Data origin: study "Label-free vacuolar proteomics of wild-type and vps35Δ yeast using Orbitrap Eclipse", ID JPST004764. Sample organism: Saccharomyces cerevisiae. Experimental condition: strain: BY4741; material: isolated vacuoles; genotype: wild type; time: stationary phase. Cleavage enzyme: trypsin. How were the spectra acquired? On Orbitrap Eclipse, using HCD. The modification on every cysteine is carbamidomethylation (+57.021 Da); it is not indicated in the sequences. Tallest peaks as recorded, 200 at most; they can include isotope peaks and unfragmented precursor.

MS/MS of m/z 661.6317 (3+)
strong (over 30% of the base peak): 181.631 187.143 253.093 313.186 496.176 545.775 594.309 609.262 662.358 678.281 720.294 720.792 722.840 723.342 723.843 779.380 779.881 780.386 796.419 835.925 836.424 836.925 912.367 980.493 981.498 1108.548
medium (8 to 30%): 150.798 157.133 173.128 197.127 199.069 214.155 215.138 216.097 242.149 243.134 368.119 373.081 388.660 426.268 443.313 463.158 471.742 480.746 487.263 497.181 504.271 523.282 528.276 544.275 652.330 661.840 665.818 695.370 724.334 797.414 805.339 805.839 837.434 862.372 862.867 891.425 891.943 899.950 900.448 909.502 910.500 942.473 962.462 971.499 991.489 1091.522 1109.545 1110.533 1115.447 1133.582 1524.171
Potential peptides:
  DHDQLSTDFENHVANQL [99%]
Formula: C83H123N25O32; Calculated mass: 1981.8766 Da; Precursor mass error: -1.7 ppm; Intensity explained: 21%; Bonds covered: 8 of 16; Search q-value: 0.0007; Cleavage: one end was not made by the enzyme
Ion assignments: 253.093 (b2), 368.119 (b3), 496.176 (b4), 609.262 (b5), 912.367 (b8), 720.294 (b12^2), 805.339 (b14^2), 862.372 (b15^2), 242.149 (y2-18), 243.134 (y2-17), 678.281 (b6-18), 497.181 (b4+i), 720.792 (b12^2+i), 805.839 (b14^2+i), 862.867 (b15^2+i)